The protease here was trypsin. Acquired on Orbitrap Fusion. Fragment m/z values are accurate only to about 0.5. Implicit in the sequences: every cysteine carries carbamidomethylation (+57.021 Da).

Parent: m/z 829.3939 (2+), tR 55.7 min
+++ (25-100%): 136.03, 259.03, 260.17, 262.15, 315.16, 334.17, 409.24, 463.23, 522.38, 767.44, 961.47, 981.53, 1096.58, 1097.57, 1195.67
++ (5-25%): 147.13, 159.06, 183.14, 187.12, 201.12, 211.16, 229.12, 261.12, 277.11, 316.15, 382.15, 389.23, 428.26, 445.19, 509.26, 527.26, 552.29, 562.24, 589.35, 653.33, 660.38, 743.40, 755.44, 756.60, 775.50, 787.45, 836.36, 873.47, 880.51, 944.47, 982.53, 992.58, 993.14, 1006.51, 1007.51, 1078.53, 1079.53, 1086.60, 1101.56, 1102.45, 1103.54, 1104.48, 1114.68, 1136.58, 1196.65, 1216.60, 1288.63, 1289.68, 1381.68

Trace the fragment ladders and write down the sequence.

The precursor appears at m/z 829.3939 with charge 2+; its neutral mass is 1656.773 Da.

We read the y series from the C-terminus, starting from water plus a proton (19.018):
y1 147.13: +128.11 = K/Q
y2 262.15: +115.02 = D
y3 409.24: +147.09 = F
y4 522.38: +113.14 = L/I
y5 653.33: +130.95 = M
y6 767.44: +114.11 = N
y7 880.51: +113.07 = L/I
y8 981.53: +101.02 = T
y9 1096.58: +115.05 = D
y10 1195.67: +99.09 = V
y(n) 1381.68: +186.01 = a gap that fits W, or A + D, or E + G, or S + V (order open)
How far from the last y ion to MH+? 276.10 = a gap that fits E + F, or E + M(+15.99), or L/I + Y (order open)

Starting from a proton (1.007), the b series reads from the N-terminus:
b2 277.11: +276.10 = a gap that fits E + F, or E + M(+15.99), or L/I + Y (order open)
b3 334.17: +57.06 = G
b4 463.23: +129.06 = E
b5 562.24: +99.01 = V
b(n) 1136.58: +574.34 = an open gap

Result: [276.10 Da]GEVDTLNMLFD(K/Q), incomplete where a mass is shown. Each L may be isoleucine.

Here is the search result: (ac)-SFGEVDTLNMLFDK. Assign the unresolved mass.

276.10 Da is (ac)-SF, whose residues add up to 276.111.
The whole peptide comes to 1656.771 Da, against 1656.773 measured.

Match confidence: secure
Fragment assignments:
- 147.13: y1
- 259.03: b2-H2O
- 262.15: y2
- 277.11: b2
- 334.17: b3
- 409.24: y3
- 445.19: b4-H2O
- 463.23: b4
- 522.38: y4
- 562.24: b5
- 653.33: y5
- 767.44: y6
- 873.47: b8-H2O
- 880.51: y7
- 981.53: y8
- 982.53: y8 iso1
- 1078.53: y9-H2O
- 1079.53: y9-NH3
- 1096.58: y9
- 1097.57: y9 iso1
- 1136.58: b10
- 1195.67: y10
- 1196.65: y10 iso1
- 1381.68: y12